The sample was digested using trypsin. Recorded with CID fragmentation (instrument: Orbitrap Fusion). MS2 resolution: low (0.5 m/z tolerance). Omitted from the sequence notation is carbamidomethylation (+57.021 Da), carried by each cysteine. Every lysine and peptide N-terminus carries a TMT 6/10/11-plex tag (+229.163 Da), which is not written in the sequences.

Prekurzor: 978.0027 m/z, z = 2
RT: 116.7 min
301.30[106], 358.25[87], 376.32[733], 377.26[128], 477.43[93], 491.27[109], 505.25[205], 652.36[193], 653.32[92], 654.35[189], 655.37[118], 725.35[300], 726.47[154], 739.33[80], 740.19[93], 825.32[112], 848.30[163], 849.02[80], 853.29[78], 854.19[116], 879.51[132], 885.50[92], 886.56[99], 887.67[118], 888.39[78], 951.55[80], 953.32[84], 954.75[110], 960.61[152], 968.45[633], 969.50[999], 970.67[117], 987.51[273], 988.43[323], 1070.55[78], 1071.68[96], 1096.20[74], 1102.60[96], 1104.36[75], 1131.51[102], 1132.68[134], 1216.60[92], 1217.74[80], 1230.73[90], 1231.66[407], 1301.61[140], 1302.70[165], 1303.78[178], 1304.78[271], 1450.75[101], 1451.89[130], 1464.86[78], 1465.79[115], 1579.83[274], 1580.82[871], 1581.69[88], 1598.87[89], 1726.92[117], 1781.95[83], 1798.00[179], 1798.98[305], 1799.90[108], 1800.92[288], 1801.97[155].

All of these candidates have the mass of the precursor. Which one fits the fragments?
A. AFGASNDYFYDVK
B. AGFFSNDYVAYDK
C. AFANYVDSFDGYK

AGFFSNDYVAYDK (B). Ion types: b and y; matched: 5 for A, 21 for B and 3 for C.

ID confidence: 99%
What each peak is: y1 at 376.32, y2 at 491.27, y3 at 654.35, y4 at 725.35, y6 at 987.51, y7 at 1102.60, y8 at 1216.60, y10 at 1450.75, b1 at 301.30, b2 at 358.25, b3 at 505.25, b4 at 652.36, b5 at 739.33, b6 at 853.29, b7 at 968.45, b8 at 1131.51, b9 at 1230.73, b10 at 1301.61, b11 at 1464.86, b7-NH3 at 951.55, a3 at 477.43, b12 or y11-H2O at 1579.83, y1 M+1 at 377.26, b4 M+1 at 653.32, y4 M+1 at 726.47, y8 M+1 at 1217.74